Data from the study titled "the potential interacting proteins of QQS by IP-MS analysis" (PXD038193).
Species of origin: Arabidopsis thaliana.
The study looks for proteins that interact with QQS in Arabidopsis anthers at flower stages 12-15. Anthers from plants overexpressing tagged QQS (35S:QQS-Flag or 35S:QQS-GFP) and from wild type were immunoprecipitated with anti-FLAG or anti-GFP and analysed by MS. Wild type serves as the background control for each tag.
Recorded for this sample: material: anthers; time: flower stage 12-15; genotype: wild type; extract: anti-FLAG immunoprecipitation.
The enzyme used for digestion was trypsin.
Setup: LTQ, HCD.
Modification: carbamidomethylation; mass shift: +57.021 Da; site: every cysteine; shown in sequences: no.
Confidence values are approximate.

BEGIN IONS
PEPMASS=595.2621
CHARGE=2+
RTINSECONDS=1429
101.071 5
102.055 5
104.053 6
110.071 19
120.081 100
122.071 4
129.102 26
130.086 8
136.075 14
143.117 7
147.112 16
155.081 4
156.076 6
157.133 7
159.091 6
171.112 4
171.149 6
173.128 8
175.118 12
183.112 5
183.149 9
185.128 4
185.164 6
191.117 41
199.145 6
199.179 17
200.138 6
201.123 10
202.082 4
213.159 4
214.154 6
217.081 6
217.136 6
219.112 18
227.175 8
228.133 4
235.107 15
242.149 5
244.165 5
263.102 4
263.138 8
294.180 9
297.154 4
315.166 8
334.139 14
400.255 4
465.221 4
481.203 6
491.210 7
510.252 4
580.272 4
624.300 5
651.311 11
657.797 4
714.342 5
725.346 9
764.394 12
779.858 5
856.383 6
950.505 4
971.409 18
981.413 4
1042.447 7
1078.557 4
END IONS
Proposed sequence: FADMTNSEFK
ID confidence: 99%
Chemical formula: C52H76N12O18S
Theoretical neutral mass: 1188.5121 Da
Mass error: -2.1 ppm
Bond coverage: 8 of 9
Explained peaks: [(102.055, "immonium E"), (104.053, "immonium M"), (120.081, "immonium F"), (129.102, "y1-H2O"), (130.086, "y1-NH3"), (147.112, "y1"), (191.117, "a2"), (202.082, "int. NS"), (217.081, "int. SE"), (219.112, "b2"), (294.180, "y2"), (334.139, "b3"), (510.252, "y4"), (624.300, "y5"), (725.346, "y6"), (856.383, "y7"), (971.409, "y8"), (1042.447, "y9")]